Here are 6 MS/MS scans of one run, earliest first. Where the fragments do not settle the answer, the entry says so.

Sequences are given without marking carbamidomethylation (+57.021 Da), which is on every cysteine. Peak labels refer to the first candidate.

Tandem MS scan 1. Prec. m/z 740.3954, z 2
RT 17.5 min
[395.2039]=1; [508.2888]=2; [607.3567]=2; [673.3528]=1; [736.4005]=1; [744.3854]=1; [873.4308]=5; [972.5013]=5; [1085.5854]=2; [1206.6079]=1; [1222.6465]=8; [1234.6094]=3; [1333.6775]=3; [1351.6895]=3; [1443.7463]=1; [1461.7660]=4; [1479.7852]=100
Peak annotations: 673.3528 y6 | 744.3854 y7 +A | 873.4308 y8 +E | 972.5013 y9 +V | 1085.5854 y10 +L | 1222.6465 y11 +H | 1351.6895 y12 +E | 395.2039 b3 +KEH | 508.2888 b4 +L | 607.3567 b5 +V | 736.4005 b6 +E | 1234.6094 b11 | 1333.6775 b12 +V | 1206.6079 a11 | 1479.7852 precursor
Candidates:
* KEHLVEAT[Dehydrated]NTEVK 0.35
* KEHLVEATNT[Dehydrated]EVK 0.35
* KEHLVEATNTE[Dehydrated]VK 0.20
The peaks do not settle the modification site.

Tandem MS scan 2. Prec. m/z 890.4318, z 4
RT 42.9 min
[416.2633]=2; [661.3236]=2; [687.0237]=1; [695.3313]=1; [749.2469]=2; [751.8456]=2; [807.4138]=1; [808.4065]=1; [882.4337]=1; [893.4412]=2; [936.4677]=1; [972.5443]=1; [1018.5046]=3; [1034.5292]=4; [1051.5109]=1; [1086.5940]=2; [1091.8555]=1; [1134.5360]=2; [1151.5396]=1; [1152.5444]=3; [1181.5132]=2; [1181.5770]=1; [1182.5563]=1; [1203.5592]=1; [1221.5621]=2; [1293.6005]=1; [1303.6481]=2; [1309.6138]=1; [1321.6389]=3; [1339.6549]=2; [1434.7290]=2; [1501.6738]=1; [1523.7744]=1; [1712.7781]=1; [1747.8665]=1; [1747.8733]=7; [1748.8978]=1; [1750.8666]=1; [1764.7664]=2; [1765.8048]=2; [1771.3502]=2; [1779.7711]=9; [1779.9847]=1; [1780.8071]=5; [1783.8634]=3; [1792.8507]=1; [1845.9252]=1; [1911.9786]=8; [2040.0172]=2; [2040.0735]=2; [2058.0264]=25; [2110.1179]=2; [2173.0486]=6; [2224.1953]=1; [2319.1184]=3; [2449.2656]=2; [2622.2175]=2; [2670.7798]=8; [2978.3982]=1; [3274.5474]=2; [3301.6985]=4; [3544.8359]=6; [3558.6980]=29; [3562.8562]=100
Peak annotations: 1181.5132 y9 | 1747.8665 y14 | 2058.0264 y17 +PNV | 2173.0486 y18 +D | 2978.3982 y26 | 1091.8555 y29³⁺ +ASH | 695.3313 b6 | 808.4065 b7 +L | 936.4677 b9 +GA | 1051.5109 b10 +D | 1152.5444 b11 +T | 1501.6738 b14 +SFD | 1712.7781 b16 +PN | 2040.0172 y17-H2O | 1151.5396 y19-H2O²⁺ | 1134.5360 b11-H2O | 1221.5621 b12-H2O | 3558.6980 precursor
Candidates:
* VWASHNLGADTSFDPNVPVKEIHGNYYQ[Deamidated]WGR 0.45
* VWASHNLGADTSFDPNVPVKEIHGN[Deamidated]YYQWGR 0.25
* VWASHNLGADTSFDPNVPVKEIHGNYYQWGR[Deamidated] 0.10
The peaks do not settle the modification site.

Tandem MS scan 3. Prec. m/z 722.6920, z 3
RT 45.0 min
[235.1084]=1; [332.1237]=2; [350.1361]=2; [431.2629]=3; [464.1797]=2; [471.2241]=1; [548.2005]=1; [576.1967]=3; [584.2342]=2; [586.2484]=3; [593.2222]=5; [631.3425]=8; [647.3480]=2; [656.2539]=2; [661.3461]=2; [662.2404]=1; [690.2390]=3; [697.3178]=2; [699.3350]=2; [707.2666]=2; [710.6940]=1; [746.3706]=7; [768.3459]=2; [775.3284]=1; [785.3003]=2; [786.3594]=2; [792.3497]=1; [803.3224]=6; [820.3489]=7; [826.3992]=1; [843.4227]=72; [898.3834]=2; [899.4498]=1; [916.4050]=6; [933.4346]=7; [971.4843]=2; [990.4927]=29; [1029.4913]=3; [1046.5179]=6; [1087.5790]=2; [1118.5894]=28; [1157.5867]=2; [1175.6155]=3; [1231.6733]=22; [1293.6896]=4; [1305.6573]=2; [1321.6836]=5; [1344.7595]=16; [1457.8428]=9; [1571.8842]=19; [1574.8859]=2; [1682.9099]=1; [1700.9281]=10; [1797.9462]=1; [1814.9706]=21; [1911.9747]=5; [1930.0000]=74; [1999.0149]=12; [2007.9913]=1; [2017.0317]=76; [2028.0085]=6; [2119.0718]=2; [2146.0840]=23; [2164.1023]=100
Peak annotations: 431.2629 y4 | 631.3425 y6 +AE | 746.3706 y7 +D | 843.4227 y8 +P | 990.4927 y9 +F | 1118.5894 y10 +K | 1231.6733 y11 +I | 1344.7595 y12 +I | 1457.8428 y13 +L | 235.1084 b2 +FS | 350.1361 b3 +D | 464.1797 b4 +N | 593.2222 b5 +E | 826.3992 y8-NH3 | 1797.9462 y16-H2O | 332.1237 b3-H2O | 576.1967 b5-NH3 | 690.2390 b6-H2O | 803.3224 b7-H2O | 916.4050 b8-H2O | 1029.4913 b9-H2O | 1157.5867 b10-H2O | 584.2342 internal PDAEGN
Candidates:
* FSDNEN[Deamidated]LIIKFPDAEGNIK picked at isotope +1 0.85
* FSDN[Deamidated]ENLIIKFPDAEGNIK picked at isotope +1 0.05
Calculated monoisotopic mass: 2164.0688 Da | Cleavages seen: 13 of 18 | Source protein: T9SS C-terminal target domain-containing protein (D1632_16740, A0A3M7L8S5) | Position in protein: 68-86 | Species: Chryseobacterium nematophagum | Order not fixed by the main ion series: F1-S2, A14-E15, G16-K19

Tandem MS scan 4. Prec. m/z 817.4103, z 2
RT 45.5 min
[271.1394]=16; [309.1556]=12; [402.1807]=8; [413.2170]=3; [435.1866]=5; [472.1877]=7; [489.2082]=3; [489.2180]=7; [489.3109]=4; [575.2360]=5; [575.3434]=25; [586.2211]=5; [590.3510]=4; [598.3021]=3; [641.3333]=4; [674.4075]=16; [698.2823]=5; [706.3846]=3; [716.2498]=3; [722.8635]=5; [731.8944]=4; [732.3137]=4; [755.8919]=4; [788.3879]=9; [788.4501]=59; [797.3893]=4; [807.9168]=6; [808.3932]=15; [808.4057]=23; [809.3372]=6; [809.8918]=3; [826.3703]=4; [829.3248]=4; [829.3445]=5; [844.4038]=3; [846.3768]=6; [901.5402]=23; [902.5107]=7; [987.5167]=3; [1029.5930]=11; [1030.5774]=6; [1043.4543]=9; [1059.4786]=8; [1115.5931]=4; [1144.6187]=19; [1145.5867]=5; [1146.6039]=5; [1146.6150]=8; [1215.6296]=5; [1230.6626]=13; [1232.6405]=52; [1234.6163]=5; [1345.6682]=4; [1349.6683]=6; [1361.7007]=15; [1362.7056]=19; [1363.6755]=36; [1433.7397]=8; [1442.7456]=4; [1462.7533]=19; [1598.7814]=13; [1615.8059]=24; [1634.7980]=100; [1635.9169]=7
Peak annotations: 575.3434 y5 | 674.4075 y6 +V | 788.4501 y7 +N | 901.5402 y8 +I | 1030.5774 y9 +Q[Deamidated] | 1145.5867 y10 +N[Deamidated] | 1232.6405 y11 +S | 1363.6755 y12 +M | 1462.7533 y13 +V | 271.1394 b3 +GNV | 402.1807 b4 +M | 489.2082 b5 +S | 846.3768 b8 +N[Deamidated]Q[Deamidated]I | 1059.4786 b10 +NV | 1215.6296 y11-NH3 | 1345.6682 y12-H2O | 722.8635 y13-H2O²⁺ | 472.1877 b5-NH3 | 586.2211 b6-H2O | 716.2498 b7-NH3 | 829.3445 b8-NH3 | 808.4057 precursor-H2O²⁺
Candidates:
* GNVMSN[Deamidated]Q[Deamidated]INVSELVK 0.70

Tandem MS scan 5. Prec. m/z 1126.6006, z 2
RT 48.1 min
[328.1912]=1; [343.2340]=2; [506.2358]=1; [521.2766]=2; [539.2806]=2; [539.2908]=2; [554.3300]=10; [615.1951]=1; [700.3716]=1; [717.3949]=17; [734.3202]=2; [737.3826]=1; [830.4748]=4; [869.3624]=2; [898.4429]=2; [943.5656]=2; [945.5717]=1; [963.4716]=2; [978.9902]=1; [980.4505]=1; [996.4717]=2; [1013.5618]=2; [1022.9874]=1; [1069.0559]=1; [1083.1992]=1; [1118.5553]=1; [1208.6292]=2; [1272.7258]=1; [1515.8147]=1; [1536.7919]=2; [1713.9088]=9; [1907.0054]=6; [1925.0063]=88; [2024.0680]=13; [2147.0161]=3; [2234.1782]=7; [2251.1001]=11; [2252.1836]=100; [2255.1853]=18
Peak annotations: 343.2340 y3 +PVK | 554.3300 y5 +PN | 717.3949 y6 +Y | 830.4748 y7 +I | 943.5656 y8 +L | 1272.7258 y11 +TDI | 1515.8147 y13 +NQ[Deamidated] | 1713.9088 y15 +PT | 1925.0063 y17 +PN | 2024.0680 y18 +V | 328.1912 b3 +Q[Deamidated]VV | 539.2806 b5 +PN | 737.3826 b7 +PT | 700.3716 y6-NH3 | 1907.0054 y17-H2O | 521.2766 b5-H2O | 2252.1836 precursor
Candidates:
* Q[Deamidated]VVPNPTNQ[Deamidated]TDILIYPNPVK 0.50
* Q[Deamidated]VVPNPTN[Deamidated]QTDILIYPNPVK 0.45
The peaks do not settle the modification site.

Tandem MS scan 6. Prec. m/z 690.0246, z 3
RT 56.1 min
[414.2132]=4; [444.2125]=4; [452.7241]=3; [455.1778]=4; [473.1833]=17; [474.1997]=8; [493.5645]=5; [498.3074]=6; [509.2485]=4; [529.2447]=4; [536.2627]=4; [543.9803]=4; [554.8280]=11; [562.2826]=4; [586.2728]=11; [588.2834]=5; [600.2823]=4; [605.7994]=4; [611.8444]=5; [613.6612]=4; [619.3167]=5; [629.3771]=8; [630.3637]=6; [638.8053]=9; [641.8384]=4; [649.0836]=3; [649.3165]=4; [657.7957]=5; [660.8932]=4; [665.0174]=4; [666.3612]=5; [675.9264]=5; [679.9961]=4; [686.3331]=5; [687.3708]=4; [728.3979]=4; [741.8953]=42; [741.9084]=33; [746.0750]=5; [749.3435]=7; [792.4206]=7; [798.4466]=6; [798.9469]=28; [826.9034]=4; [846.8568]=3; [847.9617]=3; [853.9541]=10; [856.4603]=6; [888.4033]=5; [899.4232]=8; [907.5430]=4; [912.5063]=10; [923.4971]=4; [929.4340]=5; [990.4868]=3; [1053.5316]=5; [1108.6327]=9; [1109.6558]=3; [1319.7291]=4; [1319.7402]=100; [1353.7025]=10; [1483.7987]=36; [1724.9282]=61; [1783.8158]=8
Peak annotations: 498.3074 y4 | 912.5063 y8 | 1108.6327 y10 +PV | 554.8280 y10²⁺ | 611.8444 y11²⁺ +N | 1319.7291 y12 +P | 741.8953 y13²⁺ +Y | 798.4466 y14²⁺ +L | 1724.9282 y15 +Q[Deamidated] | 473.1833 b4 | 586.2728 b5 +L | 749.3435 b6 +Y | 853.9541 y15-H2O²⁺ | 455.1778 b4-H2O
Candidates:
* DDIQ[Deamidated]LYPNPVSDVLHITK 0.85
Calculated monoisotopic mass: 2067.0524 Da | Cleavages seen: 8 of 17 | Source protein: T9SS C-terminal target domain-containing protein (D1632_15930, A0A3M7L8W7) | Position in protein: 895-912 | Species: Chryseobacterium nematophagum | Order not fixed by the main ion series: D1-I3, P9-V10, S11-L14, H15-K18

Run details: The sample is from Chryseobacterium nematophagum. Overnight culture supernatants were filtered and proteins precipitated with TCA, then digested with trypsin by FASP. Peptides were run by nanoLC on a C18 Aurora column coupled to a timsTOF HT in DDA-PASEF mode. The sample: material: culture supernatant (secreted proteins); genotype: wild type; time: overnight culture; extract: TCA precipitation. Proteins were cut into peptides with trypsin. What were the spectra measured on? timsTOF HT.